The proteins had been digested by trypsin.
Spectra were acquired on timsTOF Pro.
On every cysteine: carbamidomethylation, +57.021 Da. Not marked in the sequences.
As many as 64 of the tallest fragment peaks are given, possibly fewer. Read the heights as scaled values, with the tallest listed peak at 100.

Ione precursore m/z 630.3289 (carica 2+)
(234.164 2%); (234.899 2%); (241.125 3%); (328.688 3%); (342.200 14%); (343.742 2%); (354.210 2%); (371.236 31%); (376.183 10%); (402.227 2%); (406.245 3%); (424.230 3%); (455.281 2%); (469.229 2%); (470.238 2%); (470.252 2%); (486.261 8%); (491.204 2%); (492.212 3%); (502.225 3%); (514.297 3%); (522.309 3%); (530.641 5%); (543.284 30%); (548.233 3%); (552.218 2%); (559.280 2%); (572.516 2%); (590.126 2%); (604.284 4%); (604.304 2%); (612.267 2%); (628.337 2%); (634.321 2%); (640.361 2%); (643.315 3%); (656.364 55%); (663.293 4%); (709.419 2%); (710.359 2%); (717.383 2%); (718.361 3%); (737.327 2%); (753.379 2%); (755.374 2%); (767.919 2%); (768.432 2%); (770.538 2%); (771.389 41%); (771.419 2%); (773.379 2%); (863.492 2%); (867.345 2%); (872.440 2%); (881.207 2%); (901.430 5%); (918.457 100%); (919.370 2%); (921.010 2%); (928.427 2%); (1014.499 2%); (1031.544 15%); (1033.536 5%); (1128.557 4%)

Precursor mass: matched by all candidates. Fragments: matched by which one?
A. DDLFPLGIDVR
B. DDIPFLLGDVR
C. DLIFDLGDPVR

C, DLIFDLGDPVR. Matched b and y ions: 1 for A, 0 for B and 11 for C.

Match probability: 99%
Ions assigned:
  918.457 y8+
  656.364 y6+
  771.389 y7+
  371.236 y3+
  543.284 y5+
  1031.544 y9+
  342.200 b3+
  376.183 internal-IFD
  486.261 y4+
  901.430 y8-NH3+
  328.688 y6++
  354.210 y3-NH3+
  604.304 b5+
  1014.499 y9-NH3+
  753.379 y7-H2O+
  469.229 y4-NH3+
  717.383 b6+